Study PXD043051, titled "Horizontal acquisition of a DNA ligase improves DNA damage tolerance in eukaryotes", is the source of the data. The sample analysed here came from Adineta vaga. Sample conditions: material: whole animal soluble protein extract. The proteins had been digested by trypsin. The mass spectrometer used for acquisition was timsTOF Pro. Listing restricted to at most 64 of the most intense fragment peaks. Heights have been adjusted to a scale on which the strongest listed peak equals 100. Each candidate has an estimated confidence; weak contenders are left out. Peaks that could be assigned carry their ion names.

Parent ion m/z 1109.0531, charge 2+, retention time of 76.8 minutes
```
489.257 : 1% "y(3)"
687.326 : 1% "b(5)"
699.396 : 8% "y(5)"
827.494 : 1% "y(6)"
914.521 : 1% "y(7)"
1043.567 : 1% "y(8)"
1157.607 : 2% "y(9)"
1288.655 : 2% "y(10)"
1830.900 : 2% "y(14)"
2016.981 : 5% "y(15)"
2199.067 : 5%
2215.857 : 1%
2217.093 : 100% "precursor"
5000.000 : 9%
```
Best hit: TVWNWELMNESKPIWQR
Reliability: near certain
PTMs: none
Elemental formula: C102H149N27O27S
Calculated mass: 2216.0837 Da
Error: +3.6 ppm
Intensity explained: 90%
Backbone bonds with an ion: 10 of 16
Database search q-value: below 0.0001
Order not shown by the fragments: T1-V2, N4-W5, E6-L7, P13-I14, W15-R17